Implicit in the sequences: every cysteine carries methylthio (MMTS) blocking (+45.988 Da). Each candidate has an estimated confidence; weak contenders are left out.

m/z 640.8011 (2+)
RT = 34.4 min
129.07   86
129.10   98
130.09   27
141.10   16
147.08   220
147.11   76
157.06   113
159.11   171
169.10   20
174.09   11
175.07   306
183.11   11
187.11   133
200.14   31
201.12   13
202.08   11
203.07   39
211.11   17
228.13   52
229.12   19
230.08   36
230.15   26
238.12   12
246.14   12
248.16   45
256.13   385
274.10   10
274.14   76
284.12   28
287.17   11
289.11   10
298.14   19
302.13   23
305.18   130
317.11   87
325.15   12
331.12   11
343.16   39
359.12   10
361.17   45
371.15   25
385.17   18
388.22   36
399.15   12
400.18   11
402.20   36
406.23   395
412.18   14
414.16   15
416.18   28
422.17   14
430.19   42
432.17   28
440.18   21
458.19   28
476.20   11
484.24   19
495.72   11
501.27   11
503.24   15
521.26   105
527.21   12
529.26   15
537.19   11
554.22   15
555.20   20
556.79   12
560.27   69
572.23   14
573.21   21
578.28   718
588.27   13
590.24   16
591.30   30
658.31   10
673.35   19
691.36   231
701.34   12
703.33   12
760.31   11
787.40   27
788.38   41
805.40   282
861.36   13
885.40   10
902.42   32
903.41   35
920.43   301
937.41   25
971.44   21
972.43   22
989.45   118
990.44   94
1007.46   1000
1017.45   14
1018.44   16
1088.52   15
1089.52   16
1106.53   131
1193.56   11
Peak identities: 147.11 = y1, 248.16 = y2, 305.18 = y3, 406.23 = y4, 521.26 = y5, 578.28 = y6, 691.36 = y7, 805.40 = y8, 920.43 = y9, 1007.46 = y10, 1106.53 = y11, 1193.56 = y12, 175.07 = b2, 274.14 = b3, 361.17 = b4, 476.20 = b5, 590.24 = b6, 703.33 = b7, 129.10 = y1-H2O, 130.09 = y1-NH3, 230.15 = y2-H2O, 287.17 = y3-H2O, 388.22 = y4-H2O, 503.24 = y5-H2O, 560.27 = y6-H2O, 673.35 = y7-H2O, 787.40 = y8-H2O, 788.38 = y8-NH3, 902.42 = y9-H2O, 903.41 = y9-NH3, 989.45 = y10-H2O, 990.44 = y10-NH3, 495.72 = y10-NH3²⁺, 1088.52 = y11-H2O, 157.06 = b2-H2O, 256.13 = b3-H2O, 343.16 = b4-H2O, 458.19 = b5-H2O, 572.23 = b6-H2O, 573.21 = b6-NH3, 147.08 = a2, 246.14 = a3, 159.11 = int(SV-CO), 169.10 = int(SV-H2O), 187.11 = int(SV), 200.14 = int(NI-CO), 202.08 = int(DN-CO), 203.07 = int(SD), 228.13 = int(NI), 230.08 = int(DN), 274.10 = int(GDT), 284.12 = int(VSD-H2O), 302.13 = int(VSD), 317.11 = int(SDN), 331.12 = int(GDTG), 400.18 = int(DNIG), 416.18 = int(VSDN), 430.19 = int(SDNI), 1089.52 = y11-H2O+i
Proposed peptide: SSVSDNIGDTGTK
Probability correct: 0.99
Alternative assignments: none in contention
Monoisotopic mass: 1279.5892 Da
Precursor mass error: -1.2 ppm
Bonds covered: 12 of 12
Protein's organism: Marchantia polymorpha
Measured neutral mass: 1279.588 Da
Order not fixed by the main ion series: none

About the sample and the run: Sample: Marchantia polymorpha. Digestion was done with trypsin. Which instrument and fragmentation? Orbitrap Exploris 480 and HCD.